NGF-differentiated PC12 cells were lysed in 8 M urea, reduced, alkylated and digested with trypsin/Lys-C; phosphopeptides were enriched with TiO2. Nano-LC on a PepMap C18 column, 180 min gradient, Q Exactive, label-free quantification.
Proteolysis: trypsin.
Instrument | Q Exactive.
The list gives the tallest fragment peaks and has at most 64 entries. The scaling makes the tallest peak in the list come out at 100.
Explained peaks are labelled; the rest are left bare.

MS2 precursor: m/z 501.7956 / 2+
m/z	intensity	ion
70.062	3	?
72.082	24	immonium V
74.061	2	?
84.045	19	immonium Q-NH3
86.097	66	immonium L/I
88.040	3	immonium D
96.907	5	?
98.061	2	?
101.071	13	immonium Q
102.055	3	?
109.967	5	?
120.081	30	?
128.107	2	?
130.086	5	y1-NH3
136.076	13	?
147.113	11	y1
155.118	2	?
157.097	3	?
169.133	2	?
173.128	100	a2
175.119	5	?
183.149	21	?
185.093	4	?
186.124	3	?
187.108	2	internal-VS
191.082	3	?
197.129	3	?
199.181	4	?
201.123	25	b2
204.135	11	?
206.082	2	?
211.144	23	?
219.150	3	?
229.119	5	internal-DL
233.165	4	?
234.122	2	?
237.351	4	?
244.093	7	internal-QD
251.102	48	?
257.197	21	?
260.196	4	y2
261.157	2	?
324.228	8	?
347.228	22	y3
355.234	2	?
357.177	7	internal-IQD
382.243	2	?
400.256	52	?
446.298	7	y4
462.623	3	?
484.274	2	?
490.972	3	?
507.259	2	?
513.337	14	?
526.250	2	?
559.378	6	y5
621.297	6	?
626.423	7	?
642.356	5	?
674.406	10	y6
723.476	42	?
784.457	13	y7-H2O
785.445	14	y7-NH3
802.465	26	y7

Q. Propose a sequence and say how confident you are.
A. SIQDLVSLK
P(correct): 0.99

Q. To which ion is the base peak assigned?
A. m/z 173.128 is identified as a2, representing the first 2 residues (SI), charge 1+, minus CO.

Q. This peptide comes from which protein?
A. SEC63 homolog, protein translocation regulator (Sec63, A0A8I5ZYJ9), residues 408 to 416.